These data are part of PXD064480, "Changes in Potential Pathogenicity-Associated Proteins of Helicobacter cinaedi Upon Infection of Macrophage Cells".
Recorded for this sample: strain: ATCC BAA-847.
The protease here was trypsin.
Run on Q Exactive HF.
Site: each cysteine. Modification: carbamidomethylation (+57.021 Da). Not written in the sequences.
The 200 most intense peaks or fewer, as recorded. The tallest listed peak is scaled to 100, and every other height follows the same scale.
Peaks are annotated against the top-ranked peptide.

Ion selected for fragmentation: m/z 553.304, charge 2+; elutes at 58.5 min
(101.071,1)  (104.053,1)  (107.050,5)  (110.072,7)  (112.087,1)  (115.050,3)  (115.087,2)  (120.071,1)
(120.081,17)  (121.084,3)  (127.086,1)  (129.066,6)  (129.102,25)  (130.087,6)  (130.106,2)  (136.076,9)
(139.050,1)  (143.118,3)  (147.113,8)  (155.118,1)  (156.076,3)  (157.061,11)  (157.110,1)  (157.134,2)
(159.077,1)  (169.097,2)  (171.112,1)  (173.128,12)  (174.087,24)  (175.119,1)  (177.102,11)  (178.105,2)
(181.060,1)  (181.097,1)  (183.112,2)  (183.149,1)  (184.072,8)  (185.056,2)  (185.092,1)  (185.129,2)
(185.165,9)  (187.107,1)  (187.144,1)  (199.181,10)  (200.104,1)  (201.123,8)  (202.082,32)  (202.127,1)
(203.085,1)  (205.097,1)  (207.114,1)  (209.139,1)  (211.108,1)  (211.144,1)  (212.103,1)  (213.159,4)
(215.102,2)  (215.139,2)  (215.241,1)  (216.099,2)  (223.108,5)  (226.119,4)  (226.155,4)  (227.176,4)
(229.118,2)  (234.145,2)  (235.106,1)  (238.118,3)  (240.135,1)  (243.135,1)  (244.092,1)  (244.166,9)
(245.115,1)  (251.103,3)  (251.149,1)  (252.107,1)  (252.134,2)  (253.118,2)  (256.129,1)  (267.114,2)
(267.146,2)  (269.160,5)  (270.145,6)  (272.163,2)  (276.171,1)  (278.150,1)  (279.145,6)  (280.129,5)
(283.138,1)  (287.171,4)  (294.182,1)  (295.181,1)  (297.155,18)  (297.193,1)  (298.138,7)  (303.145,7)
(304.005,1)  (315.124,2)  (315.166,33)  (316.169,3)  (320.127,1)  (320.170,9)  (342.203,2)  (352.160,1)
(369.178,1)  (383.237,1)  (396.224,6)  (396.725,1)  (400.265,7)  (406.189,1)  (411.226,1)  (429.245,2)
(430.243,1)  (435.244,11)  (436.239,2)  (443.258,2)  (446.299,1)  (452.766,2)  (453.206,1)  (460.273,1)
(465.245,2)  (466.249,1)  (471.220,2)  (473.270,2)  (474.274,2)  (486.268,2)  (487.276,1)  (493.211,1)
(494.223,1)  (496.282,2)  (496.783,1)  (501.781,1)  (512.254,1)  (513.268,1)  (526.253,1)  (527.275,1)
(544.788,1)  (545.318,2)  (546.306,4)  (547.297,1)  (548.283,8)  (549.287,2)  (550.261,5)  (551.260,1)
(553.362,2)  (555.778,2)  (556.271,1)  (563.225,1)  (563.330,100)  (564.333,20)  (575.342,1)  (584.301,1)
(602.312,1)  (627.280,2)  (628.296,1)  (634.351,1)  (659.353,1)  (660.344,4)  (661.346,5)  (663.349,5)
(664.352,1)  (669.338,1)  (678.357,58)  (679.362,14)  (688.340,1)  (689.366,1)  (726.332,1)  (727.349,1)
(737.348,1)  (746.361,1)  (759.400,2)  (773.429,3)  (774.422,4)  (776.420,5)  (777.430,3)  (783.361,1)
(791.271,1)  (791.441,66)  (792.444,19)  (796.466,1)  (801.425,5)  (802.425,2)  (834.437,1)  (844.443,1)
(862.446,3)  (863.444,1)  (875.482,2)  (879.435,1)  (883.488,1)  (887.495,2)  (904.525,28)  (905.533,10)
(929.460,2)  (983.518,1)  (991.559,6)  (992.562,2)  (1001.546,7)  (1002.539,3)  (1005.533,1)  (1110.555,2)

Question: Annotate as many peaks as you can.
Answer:
| m/z | ion |
|---|---|
| 147.11 | y1 +K |
| 244.17 | y2 +P |
| 400.27 | y3 +R |
| 563.33 | y4 +Y |
| 678.36 | y5 +D |
| 791.44 | y6 +L |
| 396.22 | y6++ |
| 904.53 | y7 +L |
| 452.77 | y7++ |
| 991.56 | y8 +S |
| 496.28 | y8++ |
| 202.08 | b2 +NS |
| 315.17 | b3 +L |
| 862.45 | b7 |
| 129.10 | y1-H2O |
| 130.09 | y1-NH3 |
| 226.16 | y2-H2O |
| 383.24 | y3-NH3 |
| 545.32 | y4-H2O |
| 546.31 | y4-NH3 |
| 660.34 | y5-H2O |
| 773.43 | y6-H2O |
| 887.50 | y7-NH3 |
| 184.07 | b2-H2O |
| 185.06 | b2-NH3 |
| 297.16 | b3-H2O |
| 298.14 | b3-NH3 |
| 411.23 | b4-NH3 |
| 526.25 | b5-NH3 |
| 174.09 | a2 |
| 287.17 | a3 |
| 544.79 | p-NH3++ |
| 173.13 | SL-CO internal |
| 183.11 | SL-H2O internal |
| 199.18 | LL-CO internal |
| 201.12 | SL internal |
| 227.18 | LL internal |
| 229.12 | LD internal |
| 320.17 | YR internal |
| 342.20 | LLD internal |
| 548.28 | LDYR internal |
| 112.09 | immonium R-NH3 |
| 136.08 | immonium Y |
| 130.11 | y1-H2O isotope |
| 202.13 | SL internal isotope |
| 203.09 | b2 isotope |
| 316.17 | b3 isotope |
| 396.73 | y6++ isotope |
| 496.78 | y8++ isotope |
| 549.29 | LDYR internal isotope |
| 564.33 | y4 isotope |
| 679.36 | y5 isotope |
| 792.44 | y6 isotope |
| 863.44 | b7 isotope |
| 905.53 | y7 isotope |
| 992.56 | y8 isotope |

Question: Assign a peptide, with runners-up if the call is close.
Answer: NSLLDYRPK (99%)

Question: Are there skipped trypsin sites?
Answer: No.

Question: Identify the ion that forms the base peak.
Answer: That's y4 at m/z 563.330, in other words the last 4 residues (YRPK), charge 1+.

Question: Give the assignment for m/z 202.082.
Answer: m/z 202.082 = b2; the first 2 residues (NS), charge 1+.

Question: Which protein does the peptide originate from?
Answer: Flagellar M-ring protein (fliF, A0AAI8ML49), residues 427 to 435.